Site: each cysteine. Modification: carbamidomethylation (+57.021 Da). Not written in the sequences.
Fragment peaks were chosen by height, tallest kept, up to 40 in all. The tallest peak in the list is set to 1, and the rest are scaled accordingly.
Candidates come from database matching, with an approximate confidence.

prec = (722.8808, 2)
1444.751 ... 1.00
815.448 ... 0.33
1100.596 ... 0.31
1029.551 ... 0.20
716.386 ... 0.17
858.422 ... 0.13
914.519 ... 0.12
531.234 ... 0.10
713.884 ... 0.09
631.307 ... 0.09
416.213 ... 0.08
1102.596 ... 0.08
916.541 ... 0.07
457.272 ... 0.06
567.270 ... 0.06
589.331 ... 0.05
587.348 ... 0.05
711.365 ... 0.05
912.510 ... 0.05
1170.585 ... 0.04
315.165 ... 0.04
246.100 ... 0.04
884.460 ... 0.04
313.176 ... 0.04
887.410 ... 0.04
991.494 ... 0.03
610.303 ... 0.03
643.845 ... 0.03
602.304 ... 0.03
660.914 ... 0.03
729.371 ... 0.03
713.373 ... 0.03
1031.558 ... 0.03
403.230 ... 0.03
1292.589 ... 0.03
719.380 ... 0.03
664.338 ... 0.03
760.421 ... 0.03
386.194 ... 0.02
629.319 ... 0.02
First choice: TGSVADVVEALQQK (high)
Modified residues: none; Elemental formula: C61H105N17O23; Monoisotopic mass: 1443.7569 Da; Precursor error: -6.8 ppm; Matched intensity: 75%; Bonds covered: 9 of 13; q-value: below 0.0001; From protein: ubiquitinyl hydrolase 1 (PDIGIT_LOCUS2597, A0A9W4U475); Residues: 1129-1142; Residues whose order the peaks leave open: T1-G2, S3-V4, A10-L11, Q13-K14
Peak labels: 1444.751: prec | 815.448: y7 | 1100.596: y10 | 1029.551: y9 | 716.386: y6 | 858.422: b9 | 914.519: y8 | 531.234: b6 | 713.884: prec-18(2+) | 416.213: b5 | 587.348: y5 | 711.365: b8-18 | 1170.585: b12 | 315.165: int GSVA | 643.845: y12(2+) | 729.371: b8 | 403.230: y3 | 386.194: y3-17

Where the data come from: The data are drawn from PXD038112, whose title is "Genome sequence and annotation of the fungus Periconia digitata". The sample was prepared from Periconia digitata. The proteins underwent trypsin digestion. Run on timsTOF Pro.